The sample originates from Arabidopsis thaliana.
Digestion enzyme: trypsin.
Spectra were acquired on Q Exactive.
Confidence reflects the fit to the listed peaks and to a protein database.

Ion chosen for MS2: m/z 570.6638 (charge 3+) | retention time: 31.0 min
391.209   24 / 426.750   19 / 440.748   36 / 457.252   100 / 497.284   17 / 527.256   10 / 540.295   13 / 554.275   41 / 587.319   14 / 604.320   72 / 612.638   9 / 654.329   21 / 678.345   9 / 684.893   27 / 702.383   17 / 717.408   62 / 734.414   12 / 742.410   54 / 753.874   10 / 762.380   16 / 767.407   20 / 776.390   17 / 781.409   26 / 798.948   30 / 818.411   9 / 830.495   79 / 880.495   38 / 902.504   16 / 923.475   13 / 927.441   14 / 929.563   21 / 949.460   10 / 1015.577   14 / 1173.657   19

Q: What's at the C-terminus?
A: Arginine, i.e. R.

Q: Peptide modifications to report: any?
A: Negative.

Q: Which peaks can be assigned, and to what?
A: y5 (457.252) | y6 +F (604.320) | y7 +L (717.408) | y8 +L (830.495) | y9 +V (929.563) | y13²⁺ (684.893) | y14²⁺ +D (742.410) | y15²⁺ +L (798.948) | b7 (781.409) | b7²⁺ (391.209) | b8 +V (880.495) | b8²⁺ (440.748) | b9²⁺ +L (497.284) | b5-NH3 (540.295)

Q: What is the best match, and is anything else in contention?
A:
- LLDSKSHVLLFPGGAR, 0.99